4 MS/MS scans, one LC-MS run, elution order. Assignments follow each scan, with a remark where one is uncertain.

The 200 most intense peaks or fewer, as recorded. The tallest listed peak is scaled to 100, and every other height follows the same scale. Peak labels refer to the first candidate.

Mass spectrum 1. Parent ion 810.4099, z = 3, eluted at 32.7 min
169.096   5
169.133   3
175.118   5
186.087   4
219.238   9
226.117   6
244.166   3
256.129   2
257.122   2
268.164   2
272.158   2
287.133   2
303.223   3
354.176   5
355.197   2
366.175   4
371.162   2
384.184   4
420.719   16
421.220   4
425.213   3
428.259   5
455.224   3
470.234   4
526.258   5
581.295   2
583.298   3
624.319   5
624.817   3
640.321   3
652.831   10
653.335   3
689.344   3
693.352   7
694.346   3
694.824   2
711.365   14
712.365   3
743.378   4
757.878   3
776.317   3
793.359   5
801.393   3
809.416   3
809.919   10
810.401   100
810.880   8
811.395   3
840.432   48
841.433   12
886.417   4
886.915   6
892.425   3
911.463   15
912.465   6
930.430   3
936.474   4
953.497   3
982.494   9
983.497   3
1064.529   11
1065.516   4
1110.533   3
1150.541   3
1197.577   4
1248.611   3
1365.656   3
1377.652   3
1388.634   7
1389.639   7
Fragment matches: 169.096 is AP internal | 175.118 is y1 | 186.087 is QG internal | 226.117 is PQ internal | 256.129 is SAP internal | 257.122 is QQ internal | 268.164 is b2 | 287.133 is ASQ internal | 354.176 is PQQ internal | 355.197 is b3 | 384.184 is SAPQ internal | 420.719 is y8++ | 421.220 is y8++ isotope | 425.213 is APQQ internal | 455.224 is PASQA internal | 526.258 is PASQAA internal | 640.321 is b6 | 693.352 is b7-H2O | 711.365 is b7 | 712.365 is b7 isotope | 743.378 is y7 | 810.401 is precursor+++ | 840.432 is y8 | 841.433 is y8 isotope | 911.463 is y9 | 912.465 is y9 isotope | 936.474 is b9 | 982.494 is y10 | 983.497 is y10 isotope | 1064.529 is b10 | 1197.577 is y12
What it could be: {"(+57.02)-LPSPTSAPQQPASQAAPPTQGQGR": 0.65}

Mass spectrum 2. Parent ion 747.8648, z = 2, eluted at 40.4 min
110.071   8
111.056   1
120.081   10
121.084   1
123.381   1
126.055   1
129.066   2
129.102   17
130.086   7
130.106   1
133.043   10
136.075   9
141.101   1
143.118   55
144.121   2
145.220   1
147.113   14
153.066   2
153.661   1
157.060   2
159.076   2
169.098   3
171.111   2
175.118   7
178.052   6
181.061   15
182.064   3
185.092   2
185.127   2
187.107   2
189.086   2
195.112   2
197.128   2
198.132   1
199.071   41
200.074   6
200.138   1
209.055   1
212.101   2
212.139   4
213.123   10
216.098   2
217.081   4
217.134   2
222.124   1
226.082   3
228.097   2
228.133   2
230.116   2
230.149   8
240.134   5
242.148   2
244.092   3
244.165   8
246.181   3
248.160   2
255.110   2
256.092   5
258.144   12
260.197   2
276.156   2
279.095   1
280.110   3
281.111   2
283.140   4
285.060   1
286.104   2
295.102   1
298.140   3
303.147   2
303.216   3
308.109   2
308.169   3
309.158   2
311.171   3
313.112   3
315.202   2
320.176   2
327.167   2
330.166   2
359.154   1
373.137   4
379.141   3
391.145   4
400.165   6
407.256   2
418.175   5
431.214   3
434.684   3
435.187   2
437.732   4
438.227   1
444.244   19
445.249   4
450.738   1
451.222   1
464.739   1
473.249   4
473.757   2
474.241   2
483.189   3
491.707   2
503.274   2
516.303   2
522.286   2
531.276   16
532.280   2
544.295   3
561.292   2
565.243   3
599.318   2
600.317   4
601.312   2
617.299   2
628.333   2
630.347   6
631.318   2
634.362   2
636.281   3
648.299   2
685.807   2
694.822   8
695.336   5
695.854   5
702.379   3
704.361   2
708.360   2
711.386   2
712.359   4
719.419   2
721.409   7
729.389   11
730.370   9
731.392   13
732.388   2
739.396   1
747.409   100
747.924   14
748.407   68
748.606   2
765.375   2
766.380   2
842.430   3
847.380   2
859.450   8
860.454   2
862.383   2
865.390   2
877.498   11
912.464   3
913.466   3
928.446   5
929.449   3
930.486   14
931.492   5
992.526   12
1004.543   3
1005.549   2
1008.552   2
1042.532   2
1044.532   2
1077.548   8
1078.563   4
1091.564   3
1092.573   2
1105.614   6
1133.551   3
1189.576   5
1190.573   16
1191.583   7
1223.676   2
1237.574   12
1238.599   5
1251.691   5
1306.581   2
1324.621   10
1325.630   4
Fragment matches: 120.081 is imm(F) | 121.084 is imm(F) isotope | 129.102 is y1-H2O | 130.086 is y1-NH3 | 130.106 is y1-H2O isotope | 133.043 is imm(C(cam)) | 143.118 is a1 | 144.121 is a1 isotope | 147.113 is y1 | 171.111 is b1 | 230.149 is a2 | 240.134 is b2-H2O | 258.144 is b2 | 276.156 is y2 | 298.140 is PAE internal | 330.166 is y3-NH3 | 379.141 is C(+57.02)FA internal | 400.165 is b3-H2O | 418.175 is b3 | 444.244 is y4 | 445.249 is y4 isotope | 531.276 is y5 | 532.280 is y5 isotope | 565.243 is b4 | 630.347 is y6 | 636.281 is b5 | 731.392 is y7 | 842.430 is y8-NH3 | 847.380 is b7-H2O | 859.450 is y8 | 860.454 is y8 isotope | 865.390 is b7 | 930.486 is y9 | 931.492 is y9 isotope | 1077.548 is y10 | 1237.574 is y11 | 1324.621 is y12 | 1325.630 is y12 isotope
What it could be: {"(+57.02)-LSC(+57.02)FAQTVSPAEK": 0.85}

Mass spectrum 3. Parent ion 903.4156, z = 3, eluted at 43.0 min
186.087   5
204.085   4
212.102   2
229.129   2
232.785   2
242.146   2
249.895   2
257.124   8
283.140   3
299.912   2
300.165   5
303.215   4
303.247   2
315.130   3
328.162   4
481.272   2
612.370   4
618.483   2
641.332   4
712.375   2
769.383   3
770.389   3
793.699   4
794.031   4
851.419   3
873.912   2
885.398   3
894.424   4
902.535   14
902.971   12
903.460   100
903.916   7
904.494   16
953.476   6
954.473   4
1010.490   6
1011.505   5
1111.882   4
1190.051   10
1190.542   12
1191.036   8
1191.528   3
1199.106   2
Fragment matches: 186.087 is b3 | 229.129 is a4 | 257.124 is b4 | 300.165 is a5 | 328.162 is b5 | 873.912 is y15++ | 1190.051 is y20++ | 1190.542 is y20++ isotope | 1191.036 is y20++ 2nd isotope | 1191.528 is y20++ 3rd isotope
What it could be: {"AGGAAPDYWALAHKEDKADTDTSC(+57.02)R as its M+2 isotope": 0.60}

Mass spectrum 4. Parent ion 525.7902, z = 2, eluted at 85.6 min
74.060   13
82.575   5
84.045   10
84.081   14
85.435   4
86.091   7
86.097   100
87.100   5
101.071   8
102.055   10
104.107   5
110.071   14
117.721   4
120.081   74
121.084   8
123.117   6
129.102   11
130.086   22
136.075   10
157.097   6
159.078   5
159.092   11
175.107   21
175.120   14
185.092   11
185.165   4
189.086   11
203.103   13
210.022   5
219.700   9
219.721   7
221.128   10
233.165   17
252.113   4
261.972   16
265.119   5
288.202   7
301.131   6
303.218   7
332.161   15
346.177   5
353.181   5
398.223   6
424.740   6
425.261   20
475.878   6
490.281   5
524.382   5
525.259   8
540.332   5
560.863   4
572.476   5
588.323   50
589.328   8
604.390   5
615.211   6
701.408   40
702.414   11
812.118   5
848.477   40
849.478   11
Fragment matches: 74.060 is a1 | 86.097 is imm(L/I) | 87.100 is imm(L/I) isotope | 110.071 is imm(H) | 120.081 is imm(F) | 121.084 is imm(F) isotope | 136.075 is imm(Y) | 175.107 is a2 | 175.120 is y1 | 185.092 is b2-H2O | 203.103 is b2 | 288.202 is y2 | 301.131 is YH internal | 332.161 is b3-H2O | 424.740 is y6++ | 425.261 is y3 | 588.323 is y4 | 589.328 is y4 isotope | 701.408 is y5 | 702.414 is y5 isotope | 848.477 is y6 | 849.478 is y6 isotope
What it could be: {"TTFLYHLR": 0.99}

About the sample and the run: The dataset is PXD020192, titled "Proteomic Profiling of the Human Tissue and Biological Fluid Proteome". Taxon: Homo sapiens. Conditions of this sample: material: frontal cortex; clinical group: normal. The protease here was trypsin. The instrument in this experiment was Q Exactive HF; ions were fragmented by HCD.